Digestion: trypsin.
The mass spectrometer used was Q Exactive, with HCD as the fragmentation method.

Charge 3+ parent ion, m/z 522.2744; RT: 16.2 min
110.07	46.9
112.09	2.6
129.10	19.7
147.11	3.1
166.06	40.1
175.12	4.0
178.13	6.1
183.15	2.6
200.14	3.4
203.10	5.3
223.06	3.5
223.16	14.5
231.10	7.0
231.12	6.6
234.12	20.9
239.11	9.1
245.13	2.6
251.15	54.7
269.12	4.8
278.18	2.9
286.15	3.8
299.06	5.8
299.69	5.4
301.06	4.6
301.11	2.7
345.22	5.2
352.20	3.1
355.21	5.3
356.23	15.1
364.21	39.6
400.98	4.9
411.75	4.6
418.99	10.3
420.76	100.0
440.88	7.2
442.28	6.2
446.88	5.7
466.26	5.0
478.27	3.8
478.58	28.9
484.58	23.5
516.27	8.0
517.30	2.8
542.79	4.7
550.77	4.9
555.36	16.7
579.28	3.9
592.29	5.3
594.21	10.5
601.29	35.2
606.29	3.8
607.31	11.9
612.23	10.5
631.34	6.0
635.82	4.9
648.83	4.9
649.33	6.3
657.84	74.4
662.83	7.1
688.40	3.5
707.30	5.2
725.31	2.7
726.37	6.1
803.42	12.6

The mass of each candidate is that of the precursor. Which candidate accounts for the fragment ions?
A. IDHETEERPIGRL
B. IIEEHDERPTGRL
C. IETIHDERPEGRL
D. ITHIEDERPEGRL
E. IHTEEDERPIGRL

Which one? E, IHTEEDERPIGRL.

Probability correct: 0.99
Peak identities: 420.76 y7²⁺, 657.84 y11²⁺, 251.15 b2, 110.07 imm(H), 484.58 y12³⁺, 555.36 y5, 356.23 y6²⁺, 223.16 a2, 607.31 y10²⁺, 239.11 int. HT, 516.27 precursor-H2O³⁺, 231.10 int. TE, 649.33 y11-H2O²⁺ M+1, 726.37 y12²⁺, 203.10 int. TE-CO, 707.30 b6-H2O, 345.22 y3, 648.83 y11-H2O²⁺, 542.79 y9²⁺, 411.75 y7-H2O²⁺, 286.15 int. ER, 478.27 y8²⁺, 352.20 b3, 278.18 y5²⁺, 725.31 b6, 112.09 imm(R-NH3)